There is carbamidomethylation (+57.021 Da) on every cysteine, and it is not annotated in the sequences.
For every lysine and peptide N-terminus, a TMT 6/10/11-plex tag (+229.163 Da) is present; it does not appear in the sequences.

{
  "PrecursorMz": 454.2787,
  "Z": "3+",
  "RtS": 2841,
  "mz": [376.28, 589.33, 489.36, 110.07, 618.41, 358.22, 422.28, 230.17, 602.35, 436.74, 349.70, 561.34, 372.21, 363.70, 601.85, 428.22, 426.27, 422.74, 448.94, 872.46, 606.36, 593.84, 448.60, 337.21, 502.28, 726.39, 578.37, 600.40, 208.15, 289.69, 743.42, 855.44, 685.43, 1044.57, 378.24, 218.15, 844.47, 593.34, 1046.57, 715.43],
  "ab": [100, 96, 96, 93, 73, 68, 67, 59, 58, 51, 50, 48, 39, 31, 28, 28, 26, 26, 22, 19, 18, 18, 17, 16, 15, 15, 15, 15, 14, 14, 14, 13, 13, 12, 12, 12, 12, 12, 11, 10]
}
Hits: {"RGYHEIK": 0.98}
Chemical formula: C56[13C]8H103N15[15N]2O15; Calculated mass: 1359.8029 Da; Precursor mass error: +8.4 ppm; Share of listed intensity explained: 65%; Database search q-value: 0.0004; Taxon: Desulfitobacterium hafniense
Fragment matches: 110.07 [immonium H] | 230.17 [tag ion] | 363.70 [b4-NH3²⁺] | 372.21 [b4²⁺] | 376.28 [y1] | 378.24 [y4²⁺] | 426.27 [b2-NH3] | 428.22 [b5-NH3²⁺] | 436.74 [b5²⁺] | 448.60 [p-NH3³⁺] | 448.94 [p-NH3³⁺+i] | 489.36 [y2] | 578.37 [a3] | 589.33 [b3-NH3] | 600.40 [y3-H2O] | 606.36 [b3] | 618.41 [y3] | 715.43 [a4] | 726.39 [b4-NH3] | 743.42 [b4] | 844.47 [a5] | 855.44 [b5-NH3] | 872.46 [b5]

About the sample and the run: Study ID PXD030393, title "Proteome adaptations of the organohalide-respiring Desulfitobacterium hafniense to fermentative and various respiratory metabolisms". Sample from Desulfitobacterium hafniense DCB-2. Recorded for this sample: strain: DCB-2; material: cells; extract: OFF-Gel peptide fraction; fraction: 12. Digested with trypsin. The instrument in this experiment was Orbitrap Fusion Lumos; ions were fragmented by HCD.